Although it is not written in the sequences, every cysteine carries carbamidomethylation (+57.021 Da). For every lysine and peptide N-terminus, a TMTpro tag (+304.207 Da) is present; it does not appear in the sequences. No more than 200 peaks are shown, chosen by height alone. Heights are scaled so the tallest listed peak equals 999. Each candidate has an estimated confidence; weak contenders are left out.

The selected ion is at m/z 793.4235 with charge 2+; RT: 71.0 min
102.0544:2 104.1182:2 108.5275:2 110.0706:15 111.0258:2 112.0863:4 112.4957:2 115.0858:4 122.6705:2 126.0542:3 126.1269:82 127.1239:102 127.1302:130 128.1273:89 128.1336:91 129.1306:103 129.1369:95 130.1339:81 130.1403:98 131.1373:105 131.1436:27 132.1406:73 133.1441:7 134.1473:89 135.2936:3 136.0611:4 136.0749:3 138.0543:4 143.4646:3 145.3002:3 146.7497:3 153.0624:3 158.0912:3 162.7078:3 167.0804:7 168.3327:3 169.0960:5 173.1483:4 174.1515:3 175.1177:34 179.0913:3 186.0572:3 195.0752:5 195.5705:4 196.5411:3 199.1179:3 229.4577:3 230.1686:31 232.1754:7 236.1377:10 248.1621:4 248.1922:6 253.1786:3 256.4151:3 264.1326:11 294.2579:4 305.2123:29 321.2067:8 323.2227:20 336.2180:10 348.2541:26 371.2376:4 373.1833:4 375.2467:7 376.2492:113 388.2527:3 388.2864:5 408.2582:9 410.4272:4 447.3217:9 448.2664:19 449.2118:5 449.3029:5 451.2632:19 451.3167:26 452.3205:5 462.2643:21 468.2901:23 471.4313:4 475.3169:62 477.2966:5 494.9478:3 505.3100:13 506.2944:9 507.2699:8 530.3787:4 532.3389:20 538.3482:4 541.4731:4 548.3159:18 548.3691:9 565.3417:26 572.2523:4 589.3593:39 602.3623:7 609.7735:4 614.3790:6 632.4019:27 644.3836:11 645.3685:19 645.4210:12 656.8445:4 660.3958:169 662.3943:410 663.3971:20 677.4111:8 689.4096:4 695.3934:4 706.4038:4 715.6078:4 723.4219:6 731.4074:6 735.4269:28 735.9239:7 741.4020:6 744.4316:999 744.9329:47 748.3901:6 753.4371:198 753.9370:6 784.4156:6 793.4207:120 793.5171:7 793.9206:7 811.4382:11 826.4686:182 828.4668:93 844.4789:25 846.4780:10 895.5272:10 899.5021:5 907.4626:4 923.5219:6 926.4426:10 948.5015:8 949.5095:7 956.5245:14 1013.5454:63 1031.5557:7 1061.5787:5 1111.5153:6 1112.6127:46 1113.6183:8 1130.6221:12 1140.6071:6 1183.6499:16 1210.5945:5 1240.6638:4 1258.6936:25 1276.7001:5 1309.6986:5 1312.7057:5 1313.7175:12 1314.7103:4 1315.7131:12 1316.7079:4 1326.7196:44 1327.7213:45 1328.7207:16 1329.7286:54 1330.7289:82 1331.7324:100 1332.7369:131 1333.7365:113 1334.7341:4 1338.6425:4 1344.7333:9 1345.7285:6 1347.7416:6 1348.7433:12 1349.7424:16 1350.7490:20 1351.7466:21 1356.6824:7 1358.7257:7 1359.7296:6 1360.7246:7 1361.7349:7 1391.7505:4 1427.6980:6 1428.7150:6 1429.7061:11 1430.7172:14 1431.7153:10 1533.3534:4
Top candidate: AVGGAPS(ph)PPPPVR
Posterior probability: 0.99
Other possibilities: nothing close
Error: -1.6 ppm | Share of listed intensity explained: 69% | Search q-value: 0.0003
Assignments:
imm R-NH3 112.0863
tag reporter 126.1269
tag reporter 127.1239
tag reporter 127.1302
tag reporter 128.1273
tag reporter 128.1336
tag reporter 129.1306
tag reporter 129.1369
tag reporter 130.1339
tag reporter 130.1403
tag reporter 131.1373
tag reporter 131.1436
tag reporter 132.1406
tag reporter 133.1441
tag reporter 134.1473
y1-NH3 158.0912
internal AP 169.0960
y1 175.1177
intact tag 305.2123
a1 348.2541
y3 371.2376
b1 376.2492
a2 447.3217
y4-NH3 451.2632
y4 468.2901
b2 475.3169
b3 532.3389
y5-NH3 548.3159
y5 565.3417
b4 589.3593
a5 632.4019
y6-NH3 645.3685
b5 660.3958
y6 662.3943
y6 isotope 663.3971
parent-H3PO4^2 744.4316
parent-H3PO4^2 isotope 744.9329
parent-H2O^2 784.4156
parent^2 793.4207
parent^2 isotope 793.9206
b7-H3PO4 826.4686
y8-H3PO4 828.4668
y9-H3PO4 899.5021
b8-H3PO4 923.5219
y8 926.4426
y10-H3PO4 956.5245
y11-H3PO4 1013.5454
y11 1111.5153
y12-H3PO4 1112.6127
y12-H3PO4 isotope 1113.6183
y12 1210.5945

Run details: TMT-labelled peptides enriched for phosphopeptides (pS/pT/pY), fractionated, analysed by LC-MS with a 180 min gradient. Experimental condition: fraction: 6. Proteins were cut into peptides with trypsin. The technique used to fragment the peptides was HCD.